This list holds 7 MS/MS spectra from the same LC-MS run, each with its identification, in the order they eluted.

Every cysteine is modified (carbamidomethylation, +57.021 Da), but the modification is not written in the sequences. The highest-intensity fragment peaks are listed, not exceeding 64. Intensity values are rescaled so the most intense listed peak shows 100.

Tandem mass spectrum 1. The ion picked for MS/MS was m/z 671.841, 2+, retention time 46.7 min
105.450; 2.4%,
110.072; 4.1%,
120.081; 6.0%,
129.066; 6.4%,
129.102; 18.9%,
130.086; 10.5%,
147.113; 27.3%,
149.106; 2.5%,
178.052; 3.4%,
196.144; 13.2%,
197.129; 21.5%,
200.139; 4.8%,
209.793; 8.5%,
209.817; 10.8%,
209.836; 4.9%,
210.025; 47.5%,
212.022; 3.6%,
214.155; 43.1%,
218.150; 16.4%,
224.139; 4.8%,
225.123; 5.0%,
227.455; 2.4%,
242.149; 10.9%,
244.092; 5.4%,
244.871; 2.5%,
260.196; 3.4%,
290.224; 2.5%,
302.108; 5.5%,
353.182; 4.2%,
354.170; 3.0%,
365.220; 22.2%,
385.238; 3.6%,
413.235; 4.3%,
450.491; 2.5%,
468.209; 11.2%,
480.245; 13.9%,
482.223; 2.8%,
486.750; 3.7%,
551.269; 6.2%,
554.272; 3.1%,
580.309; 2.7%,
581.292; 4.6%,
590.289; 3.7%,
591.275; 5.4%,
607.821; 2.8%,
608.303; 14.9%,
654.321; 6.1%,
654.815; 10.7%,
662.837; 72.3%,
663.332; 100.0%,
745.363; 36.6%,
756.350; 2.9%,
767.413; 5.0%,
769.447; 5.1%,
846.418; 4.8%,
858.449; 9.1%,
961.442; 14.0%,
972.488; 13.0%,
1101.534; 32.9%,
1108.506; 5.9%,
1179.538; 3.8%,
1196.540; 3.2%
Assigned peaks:
* 110.072 = immonium H
* 120.081 = immonium F
* 129.102 = y1-H2O
* 130.086 = y1-NH3
* 147.113 = y1
* 200.139 = y2-H2O
* 214.155 = a2
* 218.150 = y2
* 224.139 = b2-H2O
* 225.123 = b2-NH3
* 242.149 = b2
* 244.092 = int. EN
* 353.182 = b3-H2O
* 354.170 = b3-NH3
* 365.220 = y3
* 468.209 = b4-NH3
* 480.245 = y4
* 486.750 = y8++
* 551.269 = y9++
* 554.272 = b9-H2O++
* 580.309 = b5-H2O
* 581.292 = b5-NH3
* 590.289 = y5-H2O
* 591.275 = y5-NH3
* 608.303 = y5
* 662.837 = precursor-H2O++
* 663.332 = precursor-NH3++
* 745.363 = y6
* 846.418 = b7-NH3
* 858.449 = y7
* 961.442 = b8-NH3
* 972.488 = y8
* 1101.534 = y9
* 1108.506 = b9-NH3
* 1179.538 = b10-NH3
Top candidate: QIENLHQDFAK
Estimated confidence: 0.99
Could also be: -
Formula: C59H91N17O19; Matched intensity: 74%; Protein's organism: Liquorilactobacillus hordei

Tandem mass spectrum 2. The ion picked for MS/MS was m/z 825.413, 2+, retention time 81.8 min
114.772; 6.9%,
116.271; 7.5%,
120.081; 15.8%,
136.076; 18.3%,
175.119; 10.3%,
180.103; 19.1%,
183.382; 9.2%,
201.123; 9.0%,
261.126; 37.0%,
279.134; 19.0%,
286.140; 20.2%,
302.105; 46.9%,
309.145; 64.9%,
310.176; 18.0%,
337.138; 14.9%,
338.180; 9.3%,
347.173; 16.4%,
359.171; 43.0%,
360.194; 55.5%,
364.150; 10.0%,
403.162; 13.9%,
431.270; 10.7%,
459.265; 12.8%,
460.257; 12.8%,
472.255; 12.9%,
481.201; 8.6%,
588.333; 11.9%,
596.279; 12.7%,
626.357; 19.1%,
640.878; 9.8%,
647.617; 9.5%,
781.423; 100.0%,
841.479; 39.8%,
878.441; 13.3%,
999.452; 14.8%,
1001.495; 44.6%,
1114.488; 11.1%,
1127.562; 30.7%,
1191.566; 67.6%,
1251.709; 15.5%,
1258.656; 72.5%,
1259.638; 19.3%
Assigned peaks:
* 175.119 = y1
* 261.126 = b2
* 360.194 = b3
* 431.270 = a4
* 459.265 = b4
* 596.279 = y10++
* 1127.562 = y10-CH4SO
* 1191.566 = y10
Top candidate: IM(ox)VVPTNEELSM(ox)VR
Estimated confidence: 0.90
Could also be: -
Formula: C69H120N18O24S2; Matched intensity: 23%; Protein's organism: Liquorilactobacillus hordei

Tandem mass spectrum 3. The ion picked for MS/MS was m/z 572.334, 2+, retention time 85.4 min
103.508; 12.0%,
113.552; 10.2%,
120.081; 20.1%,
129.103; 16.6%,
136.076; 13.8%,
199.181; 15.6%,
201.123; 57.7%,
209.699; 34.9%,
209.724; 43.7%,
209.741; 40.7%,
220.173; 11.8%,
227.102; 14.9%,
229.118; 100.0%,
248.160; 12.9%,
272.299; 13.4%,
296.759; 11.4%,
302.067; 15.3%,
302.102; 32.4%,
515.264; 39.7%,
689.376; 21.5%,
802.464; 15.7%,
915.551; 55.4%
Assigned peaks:
* 129.103 = y1-H2O
* 201.123 = a2
* 229.118 = b2
* 248.160 = y2
* 689.376 = y6
* 802.464 = y7
* 915.551 = y8
Top candidate: VEILNVIDTK
Estimated confidence: 0.90
Could also be: -
Formula: C51H90N12O17; Matched intensity: 46%; Protein's organism: Liquorilactobacillus hordei

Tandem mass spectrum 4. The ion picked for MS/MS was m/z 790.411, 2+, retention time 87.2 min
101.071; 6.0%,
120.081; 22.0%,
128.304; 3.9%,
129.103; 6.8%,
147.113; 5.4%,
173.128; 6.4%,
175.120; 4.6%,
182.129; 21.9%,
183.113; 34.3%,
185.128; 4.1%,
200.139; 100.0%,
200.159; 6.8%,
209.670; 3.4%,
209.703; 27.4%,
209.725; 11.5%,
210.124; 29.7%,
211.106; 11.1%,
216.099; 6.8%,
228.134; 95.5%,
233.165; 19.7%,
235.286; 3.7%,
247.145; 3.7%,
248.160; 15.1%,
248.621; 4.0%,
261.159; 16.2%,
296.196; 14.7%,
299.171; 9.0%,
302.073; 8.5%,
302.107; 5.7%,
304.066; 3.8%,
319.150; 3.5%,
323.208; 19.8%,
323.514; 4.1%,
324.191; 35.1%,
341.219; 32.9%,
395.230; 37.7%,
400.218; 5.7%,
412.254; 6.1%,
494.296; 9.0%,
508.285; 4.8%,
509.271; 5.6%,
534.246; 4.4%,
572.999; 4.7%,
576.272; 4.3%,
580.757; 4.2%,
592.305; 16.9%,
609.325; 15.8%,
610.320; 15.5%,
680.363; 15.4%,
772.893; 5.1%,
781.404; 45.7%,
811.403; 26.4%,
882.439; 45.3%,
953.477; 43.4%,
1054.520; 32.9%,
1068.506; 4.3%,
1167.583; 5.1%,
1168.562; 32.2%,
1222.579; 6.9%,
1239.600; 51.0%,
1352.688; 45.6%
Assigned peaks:
* 101.071 = a1
* 120.081 = immonium F
* 129.103 = y1-H2O
* 147.113 = y1
* 185.128 = int. IA
* 200.139 = a2
* 210.124 = b2-H2O
* 211.106 = b2-NH3
* 216.099 = int. NT
* 228.134 = b2
* 247.145 = int. VF
* 248.160 = y2
* 299.171 = int. IAN
* 323.208 = b3-H2O
* 324.191 = b3-NH3
* 341.219 = b3
* 395.230 = y3
* 400.218 = int. IANT
* 412.254 = b4
* 494.296 = y4
* 508.285 = b5-H2O
* 509.271 = b5-NH3
* 576.272 = y11-NH3++
* 609.325 = y5
* 610.320 = b6-NH3
* 680.363 = y6
* 781.404 = precursor-H2O++
* 811.403 = y7
* 882.439 = y8
* 953.477 = y9
* 1054.520 = y10
* 1068.506 = b11-H2O
* 1167.583 = b12-H2O
* 1168.562 = y11
* 1222.579 = y12-NH3
* 1239.600 = y12
* 1352.688 = y13
Top candidate: QVIANTAAMADVFTK
Estimated confidence: 0.99
Could also be: -
Formula: C69H114N18O22S; Matched intensity: 78%; Protein's organism: Liquorilactobacillus hordei

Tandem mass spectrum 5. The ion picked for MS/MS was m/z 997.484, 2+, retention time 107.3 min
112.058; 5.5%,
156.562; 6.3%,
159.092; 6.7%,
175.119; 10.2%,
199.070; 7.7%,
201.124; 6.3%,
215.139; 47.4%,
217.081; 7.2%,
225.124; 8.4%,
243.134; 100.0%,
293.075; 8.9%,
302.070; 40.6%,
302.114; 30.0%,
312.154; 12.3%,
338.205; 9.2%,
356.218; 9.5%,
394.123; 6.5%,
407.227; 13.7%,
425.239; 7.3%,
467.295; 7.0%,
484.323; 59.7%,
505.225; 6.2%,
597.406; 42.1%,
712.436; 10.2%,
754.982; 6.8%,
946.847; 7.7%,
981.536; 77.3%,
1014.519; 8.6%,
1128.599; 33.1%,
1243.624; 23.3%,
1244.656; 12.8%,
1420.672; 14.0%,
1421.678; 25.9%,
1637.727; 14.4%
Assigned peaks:
* 175.119 = y1
* 199.070 = int. SE-H2O
* 201.124 = int. LS
* 215.139 = a2
* 217.081 = int. SE
* 225.124 = b2-H2O
* 243.134 = b2
* 338.205 = b3-H2O
* 356.218 = b3
* 425.239 = b4-H2O
* 467.295 = y4-NH3
* 484.323 = y4
* 597.406 = y5
* 712.436 = y6
* 981.536 = y9
Top candidate: ELLSEYDYPGDDIPVIR
Estimated confidence: 0.90
Could also be: -
Formula: C90H136N20O31; Matched intensity: 59%; Protein's organism: Liquorilactobacillus nagelii

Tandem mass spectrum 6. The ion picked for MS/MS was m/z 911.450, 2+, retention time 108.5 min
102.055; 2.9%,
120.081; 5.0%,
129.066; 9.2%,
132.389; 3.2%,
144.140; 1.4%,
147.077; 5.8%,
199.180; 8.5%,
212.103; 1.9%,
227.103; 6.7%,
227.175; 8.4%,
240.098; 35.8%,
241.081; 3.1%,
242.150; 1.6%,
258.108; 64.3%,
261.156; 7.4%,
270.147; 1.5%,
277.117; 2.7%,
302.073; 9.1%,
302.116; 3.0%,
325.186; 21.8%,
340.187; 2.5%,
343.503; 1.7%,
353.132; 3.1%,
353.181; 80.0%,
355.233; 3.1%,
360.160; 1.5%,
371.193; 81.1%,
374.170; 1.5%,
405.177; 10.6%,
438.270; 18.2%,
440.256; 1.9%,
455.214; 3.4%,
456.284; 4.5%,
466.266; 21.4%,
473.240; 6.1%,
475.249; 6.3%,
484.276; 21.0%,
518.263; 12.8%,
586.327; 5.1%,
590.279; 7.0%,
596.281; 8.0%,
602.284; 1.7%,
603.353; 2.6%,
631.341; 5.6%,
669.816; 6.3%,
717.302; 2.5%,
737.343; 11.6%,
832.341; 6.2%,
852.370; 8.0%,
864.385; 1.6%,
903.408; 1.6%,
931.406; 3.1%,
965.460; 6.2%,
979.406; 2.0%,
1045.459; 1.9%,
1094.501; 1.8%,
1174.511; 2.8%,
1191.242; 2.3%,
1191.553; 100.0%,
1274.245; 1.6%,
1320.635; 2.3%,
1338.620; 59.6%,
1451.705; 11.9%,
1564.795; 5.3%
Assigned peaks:
* 102.055 = a1
* 120.081 = immonium F
* 199.180 = int. LI-CO
* 227.103 = int. PE
* 227.175 = int. LI
* 240.098 = b2-H2O
* 241.081 = b2-NH3
* 242.150 = int. QL
* 258.108 = b2
* 261.156 = y2
* 340.187 = int. PEI
* 353.181 = b3-H2O
* 355.233 = int. QLI
* 371.193 = b3
* 374.170 = int. FPE
* 455.214 = int. PEID
* 456.284 = a4
* 466.266 = b4-H2O
* 475.249 = y4
* 484.276 = b4
* 590.279 = y5
* 596.281 = y10++
* 602.284 = int. PEIDF
* 603.353 = a5
* 631.341 = b5
* 669.816 = y11++
* 737.343 = y6
* 852.370 = y7
* 965.460 = y8
* 1094.501 = y9
* 1174.511 = y10-NH3
* 1191.553 = y10
* 1338.620 = y11
* 1451.705 = y12
* 1564.795 = y13
Top candidate: EQLIFPEIDFDDVNK
Estimated confidence: 0.99
Could also be: -
Formula: C83H124N18O28; Matched intensity: 81%; Protein's organism: Liquorilactobacillus hordei

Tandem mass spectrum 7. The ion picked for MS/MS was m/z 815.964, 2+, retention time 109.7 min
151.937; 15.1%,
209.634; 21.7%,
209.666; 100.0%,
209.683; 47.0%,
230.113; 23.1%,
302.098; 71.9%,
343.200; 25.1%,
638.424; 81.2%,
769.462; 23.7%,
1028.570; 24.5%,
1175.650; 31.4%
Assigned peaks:
* 230.113 = b2
* 343.200 = b3
* 638.424 = y6
* 769.462 = y7
* 1028.570 = y10
* 1175.650 = y11
Top candidate: QTLLFSATMPPAILK
Estimated confidence: 0.90
Could also be: -
Formula: C76H127N17O20S; Matched intensity: 45%

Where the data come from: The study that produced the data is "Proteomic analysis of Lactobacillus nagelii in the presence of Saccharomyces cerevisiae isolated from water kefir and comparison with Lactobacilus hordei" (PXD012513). Sample details: organism: Liquorilactobacillus hordei; strain: TMW 1.1822; material: whole culture cells; treatment: none (single culture); time: 10 hour; medium: water kefir medium. Peptides were produced with trypsin as the protease. For these measurements the instrument was Q Exactive HF and fragmentation was done by HCD.